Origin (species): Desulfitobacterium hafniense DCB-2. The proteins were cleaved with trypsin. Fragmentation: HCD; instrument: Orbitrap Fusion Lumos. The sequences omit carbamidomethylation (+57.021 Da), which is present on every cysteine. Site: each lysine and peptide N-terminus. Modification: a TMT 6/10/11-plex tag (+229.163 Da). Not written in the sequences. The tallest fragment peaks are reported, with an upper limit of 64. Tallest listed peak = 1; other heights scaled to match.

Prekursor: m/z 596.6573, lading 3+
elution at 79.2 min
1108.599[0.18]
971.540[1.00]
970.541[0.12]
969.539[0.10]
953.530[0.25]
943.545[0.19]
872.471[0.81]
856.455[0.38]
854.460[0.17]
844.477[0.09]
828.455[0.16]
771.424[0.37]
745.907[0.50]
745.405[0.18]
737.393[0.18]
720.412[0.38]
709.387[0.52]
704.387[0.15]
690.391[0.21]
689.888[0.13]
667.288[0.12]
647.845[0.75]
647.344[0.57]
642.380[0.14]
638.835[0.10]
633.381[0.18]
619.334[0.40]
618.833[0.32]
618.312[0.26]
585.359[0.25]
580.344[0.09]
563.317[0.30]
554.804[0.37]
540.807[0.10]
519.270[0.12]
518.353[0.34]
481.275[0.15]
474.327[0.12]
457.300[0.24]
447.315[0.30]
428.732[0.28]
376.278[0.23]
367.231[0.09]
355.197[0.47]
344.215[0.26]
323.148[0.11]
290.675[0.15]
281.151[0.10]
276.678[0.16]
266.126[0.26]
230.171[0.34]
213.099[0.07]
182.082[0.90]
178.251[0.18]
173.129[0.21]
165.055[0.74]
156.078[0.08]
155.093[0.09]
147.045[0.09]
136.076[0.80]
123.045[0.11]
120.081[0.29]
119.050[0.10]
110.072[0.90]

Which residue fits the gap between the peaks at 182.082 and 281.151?
They sit 99.069 apart, and that matches valine (V) (residue mass 99.068).

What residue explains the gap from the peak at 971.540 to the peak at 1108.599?
The residue mass of histidine (H) is 137.059, which matches the gap of 137.059.

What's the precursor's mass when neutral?
1786.950 Da = 3 × (m/z − 1.00728).

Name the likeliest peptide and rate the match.
NLQGETVHQGITVY 99%

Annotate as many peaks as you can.
ion	m/z
imm(H)	110.072
imm(Y)	136.076
y1	182.082
whole tag	230.171
internal-HQ	266.126
y2	281.151
internal-HQG	323.148
b1	344.215
b2	457.300
b8 2+	554.804
b3	585.359
b9 2+	618.833
b9 2+ isotope	619.334
b10-NH3 2+	638.835
b4	642.380
b10 2+	647.344
b10 2+ isotope	647.845
b12-H2O 2+	745.405
b5	771.424
a6	844.477
b6-H2O	854.460
b6	872.471
a7	943.545
b7-H2O	953.530
b7	971.540
b8	1108.599